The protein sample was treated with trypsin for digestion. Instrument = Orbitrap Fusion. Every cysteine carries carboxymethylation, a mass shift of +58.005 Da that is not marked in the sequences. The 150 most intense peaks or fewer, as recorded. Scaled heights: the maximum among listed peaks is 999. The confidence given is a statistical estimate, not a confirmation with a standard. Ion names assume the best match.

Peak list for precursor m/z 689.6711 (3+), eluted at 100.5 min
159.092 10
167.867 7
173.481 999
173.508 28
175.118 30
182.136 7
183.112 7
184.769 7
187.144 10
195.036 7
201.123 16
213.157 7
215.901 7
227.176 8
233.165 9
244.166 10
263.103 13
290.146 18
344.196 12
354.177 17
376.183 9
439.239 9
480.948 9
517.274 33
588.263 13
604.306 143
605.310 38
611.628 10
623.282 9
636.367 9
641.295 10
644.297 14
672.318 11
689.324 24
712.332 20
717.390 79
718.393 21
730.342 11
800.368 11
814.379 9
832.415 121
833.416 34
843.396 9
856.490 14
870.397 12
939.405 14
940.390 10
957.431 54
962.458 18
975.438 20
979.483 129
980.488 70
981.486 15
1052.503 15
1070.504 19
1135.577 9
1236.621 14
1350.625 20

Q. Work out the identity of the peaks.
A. 175.118 y1; 290.146 y2; 517.274 y4; 604.306 y5; 717.390 y6; 832.415 y7; 979.483 y8; 1236.621 y11; 588.263 b7; 730.342 b9; 975.438 b12; 1350.625 b15; 962.458 y8-NH3; 354.177 b5-H2O; 641.295 b8-H2O; 712.332 b9-H2O; 870.397 b11-H2O; 957.431 b12-H2O; 1070.504 b13-H2O; 605.310 y5 isotope; 718.393 y6 isotope; 833.416 y7 isotope; 980.488 y8 isotope; 981.486 y8 2nd isotope

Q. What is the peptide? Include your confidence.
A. GTGGVDTAATGSIFDISNLDR, firm

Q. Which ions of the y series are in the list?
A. y1, y2, y4, y5, y6, y7, y8 and y11.

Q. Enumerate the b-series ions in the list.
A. b7, b9, b12 and b15.

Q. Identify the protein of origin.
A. Creatine kinase U-type, mitochondrial (CKMT1, Q29577), residues 354 to 374; number of other genes with the same peptide: 1.

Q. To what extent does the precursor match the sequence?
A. Compared with the calculated m/z (689.6712), the error amounts to -0.1 ppm.